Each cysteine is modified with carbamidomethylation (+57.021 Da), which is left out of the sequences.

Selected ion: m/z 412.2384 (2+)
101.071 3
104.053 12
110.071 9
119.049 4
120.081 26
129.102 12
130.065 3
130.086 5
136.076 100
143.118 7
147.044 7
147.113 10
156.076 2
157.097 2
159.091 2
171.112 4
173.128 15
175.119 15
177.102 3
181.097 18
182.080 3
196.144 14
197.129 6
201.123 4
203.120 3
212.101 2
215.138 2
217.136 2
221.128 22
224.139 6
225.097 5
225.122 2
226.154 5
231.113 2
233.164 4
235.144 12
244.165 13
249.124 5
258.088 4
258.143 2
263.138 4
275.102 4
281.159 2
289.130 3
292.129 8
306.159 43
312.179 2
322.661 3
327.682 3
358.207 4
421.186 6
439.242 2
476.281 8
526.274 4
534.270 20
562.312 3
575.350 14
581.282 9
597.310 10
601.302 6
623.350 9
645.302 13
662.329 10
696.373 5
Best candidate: TVFLTSR, outside chance, 30% or TFVSTIR, outside chance, 30%
Neutral mass: 822.462 Da
Marked peaks (top candidate): 120.081 [imm(F)], 175.119 [y1], 173.128 [a2], 623.350 [y5], 476.281 [y4], 201.123 [b2], 312.179 [y5²⁺]

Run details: The sample derives from Arabidopsis thaliana. Sample details: material: anthers; time: flower stage 12-15; genotype: QQS overexpression (35S:QQS-Flag); extract: anti-FLAG immunoprecipitation. The peptides result from digestion with trypsin. The instrument was LTQ, and the fragmentation method was HCD.